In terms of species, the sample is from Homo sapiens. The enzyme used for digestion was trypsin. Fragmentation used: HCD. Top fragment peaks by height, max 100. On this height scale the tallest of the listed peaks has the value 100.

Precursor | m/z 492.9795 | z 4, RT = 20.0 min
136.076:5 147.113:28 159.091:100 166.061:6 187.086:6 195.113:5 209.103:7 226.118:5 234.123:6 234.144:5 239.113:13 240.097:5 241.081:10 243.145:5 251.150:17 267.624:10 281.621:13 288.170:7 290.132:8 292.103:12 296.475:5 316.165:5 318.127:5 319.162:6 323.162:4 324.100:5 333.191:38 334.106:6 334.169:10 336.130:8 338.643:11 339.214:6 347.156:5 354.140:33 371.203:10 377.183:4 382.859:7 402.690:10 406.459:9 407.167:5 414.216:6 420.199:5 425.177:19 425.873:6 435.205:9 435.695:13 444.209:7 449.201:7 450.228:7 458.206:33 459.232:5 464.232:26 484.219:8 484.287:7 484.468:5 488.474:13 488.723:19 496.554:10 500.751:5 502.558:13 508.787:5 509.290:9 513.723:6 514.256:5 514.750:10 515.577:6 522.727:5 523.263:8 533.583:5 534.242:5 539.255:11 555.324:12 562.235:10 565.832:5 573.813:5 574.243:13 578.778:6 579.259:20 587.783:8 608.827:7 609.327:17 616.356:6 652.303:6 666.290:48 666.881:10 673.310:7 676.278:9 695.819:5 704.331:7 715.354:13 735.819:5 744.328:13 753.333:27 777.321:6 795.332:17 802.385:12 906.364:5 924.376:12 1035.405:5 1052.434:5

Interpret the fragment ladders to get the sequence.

Precursor: m/z 492.9795; charge: 4+; neutral mass: 1967.889 Da.

y ladder from the C-terminus, baseline water + proton = 19.018:
y1 147.113: +128.095 = K
y2 333.191: +186.078 = W
y3 464.232: +131.041 = M
y4 579.259: +115.027 = D
y5 666.290: +87.031 = S
y6 795.332: +129.042 = E
y7 924.376: +129.044 = E
y8 1052.434: +128.058 = Q
Going from the last y ion to the whole peptide (MH+): 916.46 = a gap, not read here

For the b series, read from the N-terminus and start from a proton (1.007):
b2 239.113: +238.106 = a gap that may be H + T (this step gives no order)
b3 354.140: +115.027 = D
b4 425.177: +71.037 = A
b5 562.235: +137.058 = H
b6 676.278: +114.043 = N

Across the two ladders, b 676.278 to the complement of y 1052.434: 241.19 = a gap that may be K + L/I (this step gives no order)

Result: [238.106 Da]DAHN[241.19 Da]QEESDMWK, incomplete where a mass is shown.

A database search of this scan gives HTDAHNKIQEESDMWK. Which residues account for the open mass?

238.106: HT, 238.107 by calculation
241.19: KI, 241.179 by calculation
Total: 1967.880 Da calculated, 1967.889 Da from the precursor.

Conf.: confident, 99%
Peak identities:
ion	m/z
y1	147.113
imm W	159.091
internal-AH	209.103
b2	239.113
internal-NK	243.145
b5²⁺	281.621
y4²⁺	290.132
y2-NH3	316.165
internal-MW	318.127
y2	333.191
internal-SDM	334.106
b3-H2O	336.130
b6²⁺	338.643
b3	354.140
b7²⁺	402.690
b4-H2O	407.167
b4	425.177
b11³⁺	435.205
b8-H2O²⁺	450.228
b8²⁺	459.232
y3	464.232
internal-NKIQ	484.287
p-H2O⁴⁺	488.474
p-NH3⁴⁺	488.723
b13³⁺	502.558
b9-H2O²⁺	514.256
b9-NH3²⁺	514.750
y12³⁺	515.577
b9²⁺	523.263
a5	534.242
y13³⁺	539.255
b5	562.235
b10-H2O²⁺	578.778
y4	579.259
b10²⁺	587.783
b11²⁺	652.303
y5	666.290
b6	676.278
b12²⁺	695.819
y11²⁺	704.331
b13-H2O²⁺	744.328
b13²⁺	753.333
y6-H2O	777.321
y6	795.332
y7-H2O	906.364
y7	924.376
y8-NH3	1035.405
y8	1052.434